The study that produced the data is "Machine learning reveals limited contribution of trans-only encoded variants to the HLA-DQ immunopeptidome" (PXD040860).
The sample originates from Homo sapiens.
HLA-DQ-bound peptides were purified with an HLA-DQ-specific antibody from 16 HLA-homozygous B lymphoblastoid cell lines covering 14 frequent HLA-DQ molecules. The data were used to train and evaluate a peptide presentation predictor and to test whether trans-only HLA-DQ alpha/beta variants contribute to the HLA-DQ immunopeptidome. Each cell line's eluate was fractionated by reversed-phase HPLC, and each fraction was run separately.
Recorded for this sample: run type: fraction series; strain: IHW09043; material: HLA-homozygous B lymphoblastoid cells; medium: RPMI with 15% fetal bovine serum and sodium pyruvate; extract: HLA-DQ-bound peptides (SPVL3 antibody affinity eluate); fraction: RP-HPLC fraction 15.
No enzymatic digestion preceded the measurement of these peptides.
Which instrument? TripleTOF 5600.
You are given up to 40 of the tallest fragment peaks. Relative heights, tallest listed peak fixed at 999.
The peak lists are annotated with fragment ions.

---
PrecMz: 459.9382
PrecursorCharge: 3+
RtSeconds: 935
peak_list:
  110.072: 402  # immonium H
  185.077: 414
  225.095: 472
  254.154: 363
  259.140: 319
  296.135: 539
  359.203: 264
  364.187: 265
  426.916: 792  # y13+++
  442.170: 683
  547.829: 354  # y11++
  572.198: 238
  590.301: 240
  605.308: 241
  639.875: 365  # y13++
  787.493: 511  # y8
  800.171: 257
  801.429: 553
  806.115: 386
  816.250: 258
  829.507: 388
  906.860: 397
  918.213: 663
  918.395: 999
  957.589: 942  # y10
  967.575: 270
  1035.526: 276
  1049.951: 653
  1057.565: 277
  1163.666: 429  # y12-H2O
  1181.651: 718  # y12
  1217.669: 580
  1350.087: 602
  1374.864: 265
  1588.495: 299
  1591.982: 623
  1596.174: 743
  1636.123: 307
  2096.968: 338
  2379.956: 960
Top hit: VPSHAVVARTVGGK (prob. 0.90)
Molecular formula: C60H104N20O17 | Theoretical neutral mass: 1376.7888 Da | Error: +2.9 ppm | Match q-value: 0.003 | Source protein: Serotransferrin (TF, Q29443) | Organism: Bos taurus | Order not fixed by the main ion series: A5-V6, V7-K14